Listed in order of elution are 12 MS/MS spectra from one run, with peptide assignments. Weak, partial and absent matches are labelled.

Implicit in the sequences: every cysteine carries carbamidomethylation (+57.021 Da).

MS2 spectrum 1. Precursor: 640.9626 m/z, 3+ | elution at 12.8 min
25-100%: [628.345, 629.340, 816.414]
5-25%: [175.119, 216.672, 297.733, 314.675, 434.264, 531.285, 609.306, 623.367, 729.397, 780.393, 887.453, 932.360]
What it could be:
1) NDRDSETGGTASTPSTAPR isolated at M+1, 90%
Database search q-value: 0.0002
Annotated peaks:
y1 175.12
y5 531.29
y6 628.35
y6²⁺ 314.68
y7 729.40
y8 816.41
y9 887.45
b9 932.36

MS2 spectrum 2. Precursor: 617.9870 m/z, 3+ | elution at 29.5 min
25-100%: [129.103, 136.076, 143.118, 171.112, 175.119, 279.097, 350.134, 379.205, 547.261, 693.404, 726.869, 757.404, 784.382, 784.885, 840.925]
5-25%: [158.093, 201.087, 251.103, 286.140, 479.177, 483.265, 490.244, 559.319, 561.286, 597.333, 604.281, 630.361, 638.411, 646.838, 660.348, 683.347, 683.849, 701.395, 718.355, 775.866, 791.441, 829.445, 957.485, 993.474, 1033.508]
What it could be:
1) GLLDSGDRHAQAAAIAER isolated at M+1, 99%
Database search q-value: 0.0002
Annotated peaks:
y1 175.12
y5 559.32
y6 630.36
y7 701.40
y8 829.45
y11²⁺ 597.33
y13²⁺ 683.35
y14²⁺ 726.87
y15²⁺ 784.38
y16²⁺ 840.93
b2 171.11
y1-NH3 158.09
y14-NH3²⁺ 718.36
y15-NH3²⁺ 775.87
a2 143.12
int(AE) 201.09
y13²⁺ 13C 683.85
y15²⁺ 13C 784.89

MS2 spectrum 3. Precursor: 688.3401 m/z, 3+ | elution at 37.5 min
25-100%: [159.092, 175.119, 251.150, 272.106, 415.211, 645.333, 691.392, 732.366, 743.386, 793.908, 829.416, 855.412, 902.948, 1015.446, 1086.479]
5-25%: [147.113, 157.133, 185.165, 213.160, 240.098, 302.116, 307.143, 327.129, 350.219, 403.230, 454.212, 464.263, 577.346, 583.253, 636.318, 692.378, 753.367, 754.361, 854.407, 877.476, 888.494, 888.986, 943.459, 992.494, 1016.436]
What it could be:
1) LHVNLNWN[Deamidated]QNPSGGQQQK, 90%
2) LHVNLN[Deamidated]WNQNPSGGQQQK, 10%
Positional isomers that this scan does not fully resolve.
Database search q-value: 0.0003
Annotated peaks (top candidate):
y1 147.11
y3 403.23
y6 645.33
y7 732.37
y8 829.42
y8²⁺ 415.21
y9 943.46
b2 251.15
b3 350.22
b4 464.26
b5 577.35
b6 691.39
b7 877.48
b8 992.49
int(WN[Deamidated]) 302.12
immonium W 159.09

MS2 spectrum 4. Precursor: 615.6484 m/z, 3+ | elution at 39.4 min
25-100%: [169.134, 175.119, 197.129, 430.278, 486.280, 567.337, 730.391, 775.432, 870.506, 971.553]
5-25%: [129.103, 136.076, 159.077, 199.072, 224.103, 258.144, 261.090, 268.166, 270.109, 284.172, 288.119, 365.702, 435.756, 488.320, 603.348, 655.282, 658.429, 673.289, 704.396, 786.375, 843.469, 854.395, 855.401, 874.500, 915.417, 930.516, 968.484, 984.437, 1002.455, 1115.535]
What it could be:
1) RQN[Deamidated]GESLESIYHAAIR, 85%
2) something else, 15%
Annotated peaks:
y1 175.12
y4 430.28
y5 567.34
y5²⁺ 284.17
y6²⁺ 365.70
y8 930.52
b6 673.29
b7 786.38
b8 915.42
b9 1002.46
b10 1115.54
b6-H2O 655.28
b9-H2O 984.44
immonium Y 136.08

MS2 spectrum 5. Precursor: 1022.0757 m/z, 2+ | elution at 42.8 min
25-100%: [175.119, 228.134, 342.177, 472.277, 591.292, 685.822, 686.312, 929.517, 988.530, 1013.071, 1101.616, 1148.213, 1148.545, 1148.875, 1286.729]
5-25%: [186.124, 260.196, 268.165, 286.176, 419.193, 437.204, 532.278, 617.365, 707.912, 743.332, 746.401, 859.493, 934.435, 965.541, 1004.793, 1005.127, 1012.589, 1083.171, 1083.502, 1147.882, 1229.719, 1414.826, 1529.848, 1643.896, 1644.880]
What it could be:
1) LATLNDKGKLEIELTVER isolated at M+1, 90%
2) LATLN[Deamidated]DKGKLEIELTVER, 10%
Deamidation and a 13C precursor both add about 1 Da.
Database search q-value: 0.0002
Annotated peaks (top candidate):
y1 175.12
y5 617.37
y6 746.40
y7 859.49
y8 988.53
y9 1101.62
y10 1229.72
y11 1286.73
y12 1414.83
y12²⁺ 707.91
y13 1529.85
y14 1643.90
y16²⁺ 929.52
b3 286.18
b3-H2O 268.17
p-NH3²⁺ 1013.07
int(KG) 186.12
int(LN) 228.13

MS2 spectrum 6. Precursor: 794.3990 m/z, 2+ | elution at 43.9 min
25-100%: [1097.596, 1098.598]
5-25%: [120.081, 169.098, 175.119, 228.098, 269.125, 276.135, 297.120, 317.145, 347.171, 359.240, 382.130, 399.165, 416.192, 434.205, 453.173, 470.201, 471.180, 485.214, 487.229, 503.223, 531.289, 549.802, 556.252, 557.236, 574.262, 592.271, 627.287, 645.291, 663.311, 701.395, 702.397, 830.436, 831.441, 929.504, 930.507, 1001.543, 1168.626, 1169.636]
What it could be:
1) GGSSEAPAVEGIGDLAR isolated at M+2, 99%
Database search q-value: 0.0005
Annotated peaks:
y1 175.12
y3 359.24
y5 531.29
y7 701.40
y8 830.44
y9 929.50
y11 1097.60
y12 1168.63
b6-H2O 471.18
y7 13C 702.40
y8 13C 831.44
y9 13C 930.51
y11 13C 1098.60
y12 13C 1169.64

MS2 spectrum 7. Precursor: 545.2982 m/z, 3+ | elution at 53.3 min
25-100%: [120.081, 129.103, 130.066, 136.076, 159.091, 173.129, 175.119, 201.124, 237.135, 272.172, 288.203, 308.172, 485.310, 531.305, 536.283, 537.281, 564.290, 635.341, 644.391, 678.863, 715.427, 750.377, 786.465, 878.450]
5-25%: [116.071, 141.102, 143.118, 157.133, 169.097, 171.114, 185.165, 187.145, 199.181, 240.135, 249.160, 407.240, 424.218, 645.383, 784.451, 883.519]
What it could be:
1) VHAVEVDPAALGWLR isolated at M+1, 99%
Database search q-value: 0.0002
Annotated peaks:
y1 175.12
y2 288.20
y4 531.31
y5 644.39
y6 715.43
y7 786.47
y8 883.52
b2 237.14
b3 308.17
b4 407.24
b5 536.28
b7 750.38
b8²⁺ 424.22
int(PA-CO) 141.10
int(AV-CO) 143.12
int(PA) 169.10
int(AV) 171.11
int(PAA) 240.14
immonium W 159.09

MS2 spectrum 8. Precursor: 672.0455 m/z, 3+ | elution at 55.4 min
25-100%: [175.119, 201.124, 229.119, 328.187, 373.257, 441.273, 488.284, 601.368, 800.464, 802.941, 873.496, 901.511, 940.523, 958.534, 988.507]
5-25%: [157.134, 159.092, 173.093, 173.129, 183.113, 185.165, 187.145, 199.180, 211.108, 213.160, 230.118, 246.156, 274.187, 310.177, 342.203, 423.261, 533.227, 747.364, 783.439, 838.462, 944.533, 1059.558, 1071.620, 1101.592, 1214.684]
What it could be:
1) LADVVGVGSDVKGLLAGGMVR isolated at M+1, 40%
2) something else, 60%
Annotated peaks:
y1 175.12
y2 274.19
y9 873.50
a2 157.13

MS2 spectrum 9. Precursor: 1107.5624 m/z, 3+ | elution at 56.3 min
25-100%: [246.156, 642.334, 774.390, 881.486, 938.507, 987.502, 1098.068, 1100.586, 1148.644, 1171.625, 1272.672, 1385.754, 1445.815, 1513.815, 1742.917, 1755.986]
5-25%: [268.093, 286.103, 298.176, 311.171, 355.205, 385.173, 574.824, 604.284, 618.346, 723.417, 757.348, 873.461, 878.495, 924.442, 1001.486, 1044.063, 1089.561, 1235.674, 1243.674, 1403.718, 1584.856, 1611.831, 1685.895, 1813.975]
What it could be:
1) DSTVTSWNQVDPSFPNVPLSPIGPAASTVHAK isolated at M+1, 75%
2) DSTVTSWN[Deamidated]QVDPSFPNVPLSPIGPAASTVHAK, 10%
3) something else, 15%
Deamidation and a 13C precursor both add about 1 Da.
Annotated peaks (top candidate):
y3 355.21
y9 881.49
y10 938.51
y12 1148.64
y12²⁺ 574.82
y13 1235.67
y13²⁺ 618.35
y15 1445.82
y15²⁺ 723.42
y18 1755.99
y18²⁺ 878.50
y21²⁺ 1044.06
b3-H2O 286.10
b4-H2O 385.17
int(PLS) 298.18
int(PNV) 311.17

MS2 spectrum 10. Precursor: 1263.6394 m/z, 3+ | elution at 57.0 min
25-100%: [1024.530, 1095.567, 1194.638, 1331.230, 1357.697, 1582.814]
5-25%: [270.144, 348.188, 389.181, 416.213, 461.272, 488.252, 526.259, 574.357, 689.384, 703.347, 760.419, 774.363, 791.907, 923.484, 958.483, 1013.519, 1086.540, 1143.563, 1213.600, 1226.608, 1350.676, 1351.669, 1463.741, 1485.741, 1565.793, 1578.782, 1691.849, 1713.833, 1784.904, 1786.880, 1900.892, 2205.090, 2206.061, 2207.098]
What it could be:
1) TSVQQTELAQSSLEKGTVDAMPQYVATYADLLNSK isolated at M+2, 99%
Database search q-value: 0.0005
Annotated peaks:
y3 348.19
y4 461.27
y5 574.36
y6 689.38
y7 760.42
y8 923.48
y9 1024.53
y10 1095.57
y11 1194.64
y12 1357.70
y13 1485.74
y14 1582.81
y14²⁺ 791.91
y15 1713.83
y16 1784.90
b4 416.21
b7 774.36
b9 958.48
b10 1086.54
b21 2205.09
y14-NH3 1565.79
b3-H2O 270.14
b5-H2O 526.26
int(PQY) 389.18
int(PQYV) 488.25

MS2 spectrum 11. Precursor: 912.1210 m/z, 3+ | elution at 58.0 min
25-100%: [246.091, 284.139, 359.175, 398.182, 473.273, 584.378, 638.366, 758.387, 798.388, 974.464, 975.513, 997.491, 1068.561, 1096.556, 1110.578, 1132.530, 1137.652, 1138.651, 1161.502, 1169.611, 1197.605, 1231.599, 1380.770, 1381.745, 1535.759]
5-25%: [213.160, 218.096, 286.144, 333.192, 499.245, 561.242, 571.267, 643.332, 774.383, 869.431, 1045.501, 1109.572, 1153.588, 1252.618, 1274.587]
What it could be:
1) REPVGVCAQVTPWNYPLMMAVWK isolated at M+2, 90%
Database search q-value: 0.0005
Annotated peaks:
y2 333.19
y8 975.51
y10 1252.62
y12 1535.76
b6 638.37
b7 798.39
b8 869.43
b9 997.49
b9²⁺ 499.25
b10 1096.56
b11 1197.61
a10 1068.56
a11 1169.61
int(PWN) 398.18
int(PWNY) 561.24
int(PLMMAV) 643.33

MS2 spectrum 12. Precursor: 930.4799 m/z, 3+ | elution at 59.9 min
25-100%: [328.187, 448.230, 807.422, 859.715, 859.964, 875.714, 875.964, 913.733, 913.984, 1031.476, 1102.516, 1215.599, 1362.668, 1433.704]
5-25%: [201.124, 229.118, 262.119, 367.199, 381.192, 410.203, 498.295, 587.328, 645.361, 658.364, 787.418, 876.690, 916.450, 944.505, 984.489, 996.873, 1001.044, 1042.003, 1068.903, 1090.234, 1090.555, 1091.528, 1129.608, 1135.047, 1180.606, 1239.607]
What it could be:
1) QLADPTATVASVAMLLDHLGHAEEAAR isolated at M+2, 60%
2) something else, 40%
Annotated peaks:
y10 1090.56
y23²⁺ 1180.61
b4-H2O 410.20

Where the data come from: The specimen is from Frankia alni ACN14a. Experimental condition: strain: ACN14a. The proteins were cleaved with trypsin. Spectrometer: Q Exactive.